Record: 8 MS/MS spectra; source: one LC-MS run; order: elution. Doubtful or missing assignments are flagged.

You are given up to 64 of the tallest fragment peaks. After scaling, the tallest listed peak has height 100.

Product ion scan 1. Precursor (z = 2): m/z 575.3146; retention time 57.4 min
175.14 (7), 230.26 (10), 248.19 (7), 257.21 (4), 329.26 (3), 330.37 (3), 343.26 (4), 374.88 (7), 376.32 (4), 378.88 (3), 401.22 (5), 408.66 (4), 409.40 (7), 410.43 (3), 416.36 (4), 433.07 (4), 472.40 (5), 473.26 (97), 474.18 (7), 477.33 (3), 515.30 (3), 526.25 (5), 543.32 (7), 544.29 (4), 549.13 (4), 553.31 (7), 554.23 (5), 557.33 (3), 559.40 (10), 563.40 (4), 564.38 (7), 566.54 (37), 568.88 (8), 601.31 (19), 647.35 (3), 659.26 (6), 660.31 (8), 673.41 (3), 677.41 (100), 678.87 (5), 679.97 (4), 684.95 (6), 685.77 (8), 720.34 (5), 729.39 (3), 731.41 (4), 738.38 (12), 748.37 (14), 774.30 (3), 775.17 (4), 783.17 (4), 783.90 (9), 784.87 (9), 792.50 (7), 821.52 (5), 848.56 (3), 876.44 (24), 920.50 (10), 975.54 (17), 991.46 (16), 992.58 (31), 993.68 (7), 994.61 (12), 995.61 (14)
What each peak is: 175.14: y1 | 257.21: y2-NH3 | 473.26: b3 | 474.18: b3+i | 566.54: parent-H2O²⁺ | 601.31: b4 | 660.31: y5-NH3 | 677.41: y5 | 731.41: b5-NH3 | 748.37: b5 | 774.30: y6-H2O | 792.50: y6 | 876.44: b6 | 975.54: b7
Proposed peptides:
* [TMT6plex]-GADQFQVR (confidence 0.99)

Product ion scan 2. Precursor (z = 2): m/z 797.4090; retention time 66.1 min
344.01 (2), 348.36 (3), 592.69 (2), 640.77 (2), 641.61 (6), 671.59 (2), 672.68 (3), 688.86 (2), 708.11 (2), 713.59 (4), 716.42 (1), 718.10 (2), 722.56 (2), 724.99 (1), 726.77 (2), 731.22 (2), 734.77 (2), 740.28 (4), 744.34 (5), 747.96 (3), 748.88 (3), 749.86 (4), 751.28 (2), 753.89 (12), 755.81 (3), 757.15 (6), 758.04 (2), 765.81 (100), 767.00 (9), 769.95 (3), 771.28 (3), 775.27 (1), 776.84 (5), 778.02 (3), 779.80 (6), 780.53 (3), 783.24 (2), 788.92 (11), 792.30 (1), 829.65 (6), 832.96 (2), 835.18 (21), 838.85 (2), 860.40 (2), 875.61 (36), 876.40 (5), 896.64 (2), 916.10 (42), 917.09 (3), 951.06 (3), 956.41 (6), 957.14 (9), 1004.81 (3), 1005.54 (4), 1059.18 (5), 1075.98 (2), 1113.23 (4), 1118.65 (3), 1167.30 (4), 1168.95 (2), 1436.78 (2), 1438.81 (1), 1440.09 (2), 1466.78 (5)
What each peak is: none made
Proposed peptides:
* [TMT6plex]-SM[Oxidation]EETAILNGQR (confidence 0.60)

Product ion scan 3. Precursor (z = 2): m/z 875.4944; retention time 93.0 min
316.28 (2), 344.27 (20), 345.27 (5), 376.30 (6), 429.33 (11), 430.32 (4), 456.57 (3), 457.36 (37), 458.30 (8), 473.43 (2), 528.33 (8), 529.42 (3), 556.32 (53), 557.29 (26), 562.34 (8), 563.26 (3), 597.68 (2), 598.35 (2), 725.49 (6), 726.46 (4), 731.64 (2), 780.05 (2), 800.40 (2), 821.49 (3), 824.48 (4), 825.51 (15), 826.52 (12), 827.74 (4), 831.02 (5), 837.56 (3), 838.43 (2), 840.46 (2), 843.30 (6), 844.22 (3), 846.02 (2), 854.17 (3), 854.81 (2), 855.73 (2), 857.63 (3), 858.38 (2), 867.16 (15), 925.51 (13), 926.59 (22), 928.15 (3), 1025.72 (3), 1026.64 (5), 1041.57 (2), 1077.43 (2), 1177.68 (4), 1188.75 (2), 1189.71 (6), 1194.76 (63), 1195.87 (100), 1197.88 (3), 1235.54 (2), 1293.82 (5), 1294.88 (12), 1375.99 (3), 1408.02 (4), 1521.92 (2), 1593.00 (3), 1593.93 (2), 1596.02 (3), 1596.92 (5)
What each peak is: 316.28: a1 | 344.27: b1 | 376.30: y1 | 429.33: a2 | 457.36: b2 | 458.30: b2+i | 528.33: a3 | 556.32: b3 | 557.29: b3+i | 562.34: y3 | 563.26: y3+i | 725.49: y4 | 824.48: y5 | 825.51: b6 | 925.51: y6 | 926.59: b7 | 1025.72: b8 | 1177.68: y9-NH3 | 1188.75: b9 | 1194.76: y9 | 1293.82: y10
Proposed peptides:
* [TMT6plex]-NLVPGDTVYGEK[TMT6plex] (confidence 0.99)

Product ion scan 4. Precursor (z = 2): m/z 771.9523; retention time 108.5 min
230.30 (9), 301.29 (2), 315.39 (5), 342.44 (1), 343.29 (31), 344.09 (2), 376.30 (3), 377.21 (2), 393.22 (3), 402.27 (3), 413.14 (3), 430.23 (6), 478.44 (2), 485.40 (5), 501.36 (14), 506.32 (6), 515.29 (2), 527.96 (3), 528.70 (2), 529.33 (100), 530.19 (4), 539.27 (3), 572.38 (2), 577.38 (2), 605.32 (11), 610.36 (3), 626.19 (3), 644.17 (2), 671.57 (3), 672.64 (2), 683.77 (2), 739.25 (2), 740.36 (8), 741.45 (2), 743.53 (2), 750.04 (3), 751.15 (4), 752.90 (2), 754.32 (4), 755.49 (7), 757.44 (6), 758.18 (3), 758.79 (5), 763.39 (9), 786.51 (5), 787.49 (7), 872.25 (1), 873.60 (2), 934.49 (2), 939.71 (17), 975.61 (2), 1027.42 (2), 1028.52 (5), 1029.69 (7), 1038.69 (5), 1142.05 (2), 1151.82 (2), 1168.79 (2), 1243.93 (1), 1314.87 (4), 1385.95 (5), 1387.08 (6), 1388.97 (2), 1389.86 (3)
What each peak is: 376.30: y1 | 402.27: b2 | 539.27: y2 | 610.36: y3 | 671.57: b5 | 740.36: y4-NH3 | 741.45: y4-NH3+i | 757.44: y4 | 786.51: b6 | 1028.52: y7
Proposed peptides:
* [TMT6plex]-ATIGVDFAYK[TMT6plex] (confidence 0.90)

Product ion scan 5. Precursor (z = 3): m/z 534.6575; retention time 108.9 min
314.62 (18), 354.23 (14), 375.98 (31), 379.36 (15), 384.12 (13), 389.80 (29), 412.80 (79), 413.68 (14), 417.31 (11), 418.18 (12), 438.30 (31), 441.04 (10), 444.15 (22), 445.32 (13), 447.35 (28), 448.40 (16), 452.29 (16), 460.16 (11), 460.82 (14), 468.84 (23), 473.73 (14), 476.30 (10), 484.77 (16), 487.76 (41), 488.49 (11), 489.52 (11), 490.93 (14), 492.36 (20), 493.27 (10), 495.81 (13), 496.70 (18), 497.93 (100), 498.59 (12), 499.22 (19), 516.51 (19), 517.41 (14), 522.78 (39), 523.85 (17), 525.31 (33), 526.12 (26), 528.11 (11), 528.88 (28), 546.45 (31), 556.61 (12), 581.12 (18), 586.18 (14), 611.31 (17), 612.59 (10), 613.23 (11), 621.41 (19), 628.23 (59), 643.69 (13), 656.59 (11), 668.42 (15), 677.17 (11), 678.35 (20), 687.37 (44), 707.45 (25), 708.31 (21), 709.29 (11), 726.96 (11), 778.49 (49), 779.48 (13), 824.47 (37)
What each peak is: 412.80: y8²⁺ | 438.30: b7²⁺ | 460.16: y4 | 487.76: b8²⁺ | 525.31: y11²⁺ or a3 | 528.88: parent-H2O³⁺ | 628.23: y6 | 707.45: b5 | 778.49: b6 | 779.48: b6+i | 824.47: y8
Proposed peptides:
* [TMT6plex]-ILPPGAPVPADAVR (confidence 0.99)

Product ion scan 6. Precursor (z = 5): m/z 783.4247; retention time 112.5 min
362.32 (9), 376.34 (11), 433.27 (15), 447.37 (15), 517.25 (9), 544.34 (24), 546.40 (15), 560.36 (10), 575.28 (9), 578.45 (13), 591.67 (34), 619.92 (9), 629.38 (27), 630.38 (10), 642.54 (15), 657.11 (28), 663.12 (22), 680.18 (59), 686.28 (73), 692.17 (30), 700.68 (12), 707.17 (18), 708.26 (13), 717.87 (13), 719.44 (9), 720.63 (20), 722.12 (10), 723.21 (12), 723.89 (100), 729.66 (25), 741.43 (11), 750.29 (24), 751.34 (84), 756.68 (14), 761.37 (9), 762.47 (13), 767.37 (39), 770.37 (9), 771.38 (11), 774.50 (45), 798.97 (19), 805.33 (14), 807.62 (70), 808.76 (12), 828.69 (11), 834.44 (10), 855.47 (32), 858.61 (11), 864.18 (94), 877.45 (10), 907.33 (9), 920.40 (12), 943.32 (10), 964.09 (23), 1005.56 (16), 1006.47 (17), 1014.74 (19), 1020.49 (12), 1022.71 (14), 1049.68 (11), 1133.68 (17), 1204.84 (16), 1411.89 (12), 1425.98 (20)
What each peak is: 376.34: y1 | 578.45: y8²⁺ | 629.38: y3 | 630.38: y3+i | 642.54: y9²⁺ | 692.17: b17³⁺ | 707.17: y10²⁺ | 767.37: b19³⁺ | 774.50: b5 | 807.62: y12²⁺ | 864.18: y13²⁺ | 920.40: b23³⁺ or y14²⁺ | 964.09: y15²⁺ | 1014.74: y16²⁺
Proposed peptides:
* [TMT6plex]-AGYRPPVAM[Oxidation]MHNSDITSIINSEQVQSVLRPK[TMT6plex] (confidence 0.45)
* [TMT6plex]-AGYRPPVAMM[Oxidation]HNSDITSIINSEQVQSVLRPK[TMT6plex] (confidence 0.45)

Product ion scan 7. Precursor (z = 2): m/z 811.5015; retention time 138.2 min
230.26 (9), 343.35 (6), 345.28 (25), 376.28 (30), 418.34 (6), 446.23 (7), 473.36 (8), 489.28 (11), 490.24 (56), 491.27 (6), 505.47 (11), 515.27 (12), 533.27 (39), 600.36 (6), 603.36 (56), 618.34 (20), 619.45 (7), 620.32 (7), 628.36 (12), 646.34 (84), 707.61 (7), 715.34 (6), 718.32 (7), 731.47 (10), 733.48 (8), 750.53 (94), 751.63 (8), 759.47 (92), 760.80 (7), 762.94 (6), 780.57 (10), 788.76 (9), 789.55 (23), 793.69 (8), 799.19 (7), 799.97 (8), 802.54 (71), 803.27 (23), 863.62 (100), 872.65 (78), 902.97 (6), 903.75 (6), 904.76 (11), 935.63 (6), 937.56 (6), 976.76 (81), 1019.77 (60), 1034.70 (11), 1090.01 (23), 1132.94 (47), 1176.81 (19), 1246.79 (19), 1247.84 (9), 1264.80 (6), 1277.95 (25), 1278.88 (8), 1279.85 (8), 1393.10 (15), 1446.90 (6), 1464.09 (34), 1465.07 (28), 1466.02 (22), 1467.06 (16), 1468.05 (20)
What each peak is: 345.28: b1 | 376.28: y1 | 418.34: a2 | 446.23: b2 | 473.36: y2-NH3 | 489.28: y6²⁺ | 490.24: y2 | 491.27: y2+i | 505.47: a3 | 515.27: b3-H2O | 533.27: b3 | 603.36: y3 | 618.34: a4 | 628.36: b4-H2O | 646.34: b4 | 731.47: a5 | 733.48: y4-NH3 | 750.53: y4 | 751.63: y4+i | 759.47: b5 | 802.54: parent-H2O²⁺ | 863.62: y5 | 872.65: b6 | 976.76: y6 | 1019.77: b7 | 1090.01: y7 | 1132.94: b8 | 1176.81: y8 | 1246.79: b9 | 1247.84: b9+i | 1277.95: y9 | 1278.88: y9+i
Proposed peptides:
* [TMT6plex]-DTSIILFLNK[TMT6plex] (confidence 0.99)

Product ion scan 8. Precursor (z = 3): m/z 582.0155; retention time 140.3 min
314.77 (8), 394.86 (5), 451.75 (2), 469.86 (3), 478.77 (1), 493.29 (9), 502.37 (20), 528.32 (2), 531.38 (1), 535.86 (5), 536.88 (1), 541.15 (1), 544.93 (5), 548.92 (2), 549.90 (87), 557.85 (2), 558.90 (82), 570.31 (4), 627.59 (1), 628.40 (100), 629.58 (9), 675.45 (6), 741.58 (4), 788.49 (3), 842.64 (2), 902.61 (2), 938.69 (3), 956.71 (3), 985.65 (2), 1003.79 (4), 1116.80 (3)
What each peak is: 314.77: y6²⁺ | 469.86: y9-H2O²⁺ | 493.29: b7-H2O²⁺ | 502.37: b7²⁺ | 528.32: b3 | 531.38: y5 | 549.90: b8-H2O²⁺ | 558.90: b8²⁺ | 628.40: y6 | 629.58: y6+i | 675.45: b4 | 741.58: y7 | 788.49: b5 | 842.64: y8 | 902.61: b6 | 938.69: y9-H2O | 956.71: y9 | 985.65: b7-H2O | 1003.79: b7 | 1116.80: b8
Proposed peptides:
* [TMT6plex]-AINFLNTIPSGVLR (confidence 0.99)

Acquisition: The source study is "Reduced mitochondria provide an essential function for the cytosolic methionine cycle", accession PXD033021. In terms of species, the sample is from Paratrimastix pyriformis. Sample details: material: cells; tmt channels: differential centrifugation subcellular fractions (LOPIT). The sample was digested using trypsin. Tandem mass spectra were obtained on Orbitrap Fusion by means of CID fragmentation. Expect fragment mass errors of up to 0.5 m/z.